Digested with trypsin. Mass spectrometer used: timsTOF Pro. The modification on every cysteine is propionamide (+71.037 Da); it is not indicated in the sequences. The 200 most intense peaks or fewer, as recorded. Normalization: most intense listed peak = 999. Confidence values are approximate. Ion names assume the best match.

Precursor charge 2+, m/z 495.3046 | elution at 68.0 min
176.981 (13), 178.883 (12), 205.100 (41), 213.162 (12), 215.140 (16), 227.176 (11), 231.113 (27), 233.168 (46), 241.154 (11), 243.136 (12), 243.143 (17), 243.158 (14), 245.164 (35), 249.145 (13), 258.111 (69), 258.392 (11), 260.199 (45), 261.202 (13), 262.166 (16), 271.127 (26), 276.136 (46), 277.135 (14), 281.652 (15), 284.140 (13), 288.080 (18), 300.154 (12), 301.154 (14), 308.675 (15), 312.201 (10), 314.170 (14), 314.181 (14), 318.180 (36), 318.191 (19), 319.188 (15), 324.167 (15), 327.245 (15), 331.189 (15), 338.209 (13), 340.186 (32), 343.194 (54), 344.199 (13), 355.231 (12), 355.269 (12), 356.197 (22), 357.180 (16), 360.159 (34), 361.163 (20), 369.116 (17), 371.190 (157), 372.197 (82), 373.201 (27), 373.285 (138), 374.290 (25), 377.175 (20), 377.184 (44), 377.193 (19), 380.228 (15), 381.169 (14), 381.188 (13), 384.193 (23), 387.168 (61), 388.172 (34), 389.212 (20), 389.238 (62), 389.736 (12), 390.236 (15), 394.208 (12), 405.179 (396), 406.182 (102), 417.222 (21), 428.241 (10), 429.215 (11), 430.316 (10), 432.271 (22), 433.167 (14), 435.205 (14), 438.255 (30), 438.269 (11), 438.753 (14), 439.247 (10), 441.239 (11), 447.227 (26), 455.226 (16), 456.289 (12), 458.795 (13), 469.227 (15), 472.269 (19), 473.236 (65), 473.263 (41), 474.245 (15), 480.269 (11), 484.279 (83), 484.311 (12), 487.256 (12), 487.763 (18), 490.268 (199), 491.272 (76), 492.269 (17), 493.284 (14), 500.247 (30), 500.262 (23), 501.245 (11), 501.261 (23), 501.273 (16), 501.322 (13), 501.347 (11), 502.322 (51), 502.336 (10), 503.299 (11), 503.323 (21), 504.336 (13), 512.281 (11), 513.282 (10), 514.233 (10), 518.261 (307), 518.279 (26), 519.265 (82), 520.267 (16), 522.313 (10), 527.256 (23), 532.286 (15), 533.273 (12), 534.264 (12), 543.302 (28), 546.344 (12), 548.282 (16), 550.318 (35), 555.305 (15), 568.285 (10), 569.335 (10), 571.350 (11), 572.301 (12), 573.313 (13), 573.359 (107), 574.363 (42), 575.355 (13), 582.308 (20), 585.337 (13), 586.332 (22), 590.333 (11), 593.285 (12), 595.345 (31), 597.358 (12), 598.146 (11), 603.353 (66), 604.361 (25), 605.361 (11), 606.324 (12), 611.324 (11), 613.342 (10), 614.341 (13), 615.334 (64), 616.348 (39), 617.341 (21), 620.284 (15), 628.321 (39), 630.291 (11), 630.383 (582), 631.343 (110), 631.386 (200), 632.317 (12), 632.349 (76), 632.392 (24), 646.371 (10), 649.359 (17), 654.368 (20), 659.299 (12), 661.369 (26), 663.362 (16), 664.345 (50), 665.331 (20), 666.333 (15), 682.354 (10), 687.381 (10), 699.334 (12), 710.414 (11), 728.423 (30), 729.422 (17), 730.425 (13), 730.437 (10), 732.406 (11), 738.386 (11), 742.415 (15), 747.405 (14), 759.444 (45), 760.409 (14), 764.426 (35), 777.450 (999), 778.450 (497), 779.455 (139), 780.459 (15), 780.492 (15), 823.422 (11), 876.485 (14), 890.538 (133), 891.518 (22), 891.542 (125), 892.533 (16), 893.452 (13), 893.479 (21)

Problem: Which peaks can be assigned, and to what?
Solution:
mz,ion
213.162,b2
258.111,internal GAE
260.199,y2
261.202,y2 M+1
276.136,internal FGA
314.170,internal AEI
318.180,internal LFG
355.269,y3-18
373.285,y3
374.290,y3 M+1
380.228,y7-18^2
405.179,internal FGAE
406.182,internal FGAE M+1
484.311,y4-18
502.322,y4
503.323,y4 M+1
573.359,y5
574.363,y5 M+1
617.341,b6
630.383,y6
631.386,y6 M+1
632.392,y6 M+2
759.444,y7-18
777.450,y7
778.450,y7 M+1
779.455,y7 M+2
780.459,y7 M+3
890.538,y8
891.542,y8 M+1

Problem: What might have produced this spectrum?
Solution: VLFGAEILK, probability 0.99

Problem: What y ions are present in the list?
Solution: y2, y3, y4, y5, y6, y7 and y8.

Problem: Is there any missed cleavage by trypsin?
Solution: It has none.